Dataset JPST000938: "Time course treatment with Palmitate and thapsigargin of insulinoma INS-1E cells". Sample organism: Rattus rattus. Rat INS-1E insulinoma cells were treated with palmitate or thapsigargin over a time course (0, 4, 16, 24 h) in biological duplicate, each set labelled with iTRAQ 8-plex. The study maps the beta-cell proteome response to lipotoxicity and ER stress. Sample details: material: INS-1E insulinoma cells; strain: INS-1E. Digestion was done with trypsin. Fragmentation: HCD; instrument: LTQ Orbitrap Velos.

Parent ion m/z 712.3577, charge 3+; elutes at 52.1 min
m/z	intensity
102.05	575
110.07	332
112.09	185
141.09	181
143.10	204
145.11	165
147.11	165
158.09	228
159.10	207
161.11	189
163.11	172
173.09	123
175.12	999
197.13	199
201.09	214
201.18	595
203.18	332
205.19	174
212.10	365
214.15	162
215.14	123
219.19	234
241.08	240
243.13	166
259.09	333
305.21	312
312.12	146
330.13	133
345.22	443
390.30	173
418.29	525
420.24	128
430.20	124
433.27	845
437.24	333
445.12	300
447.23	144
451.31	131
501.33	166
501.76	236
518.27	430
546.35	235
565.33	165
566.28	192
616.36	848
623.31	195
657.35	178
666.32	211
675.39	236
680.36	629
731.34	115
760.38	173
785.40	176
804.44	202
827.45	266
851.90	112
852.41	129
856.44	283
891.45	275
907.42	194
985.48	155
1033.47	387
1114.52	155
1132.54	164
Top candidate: [iTRAQ8plex]-QLEEAEEEAQRANASR
Reliability: near certain
PTMs: an iTRAQ 8-plex tag on the N-terminus
Theoretical neutral mass: 2134.0557 Da
Bond coverage: 10 of 15
Source protein: Myosin-9 (Myh9, Q62812)
Protein positions: 1879-1894
Ions assigned:
102.05 Imm-E
112.09 Imm-R-NH3
158.09 y_1-NH3+
175.12 y_1+
305.21 tag ion
312.12 internal EEA-H2O
330.13 internal EEA
430.20 y_4-NH3+
433.27 b_1+
437.24 y_8++
447.23 y_4+
501.76 y_9++
518.27 y_5+
546.35 b_2+
566.28 y_10++
657.35 y_6-NH3+
666.32 y_12++
675.39 b_3+
785.40 y_7-NH3+
804.44 b_4+
851.90 y_15++
852.41 y_15++ isotope
856.44 y_8-NH3+
985.48 y_9-NH3+
1114.52 y_10-NH3+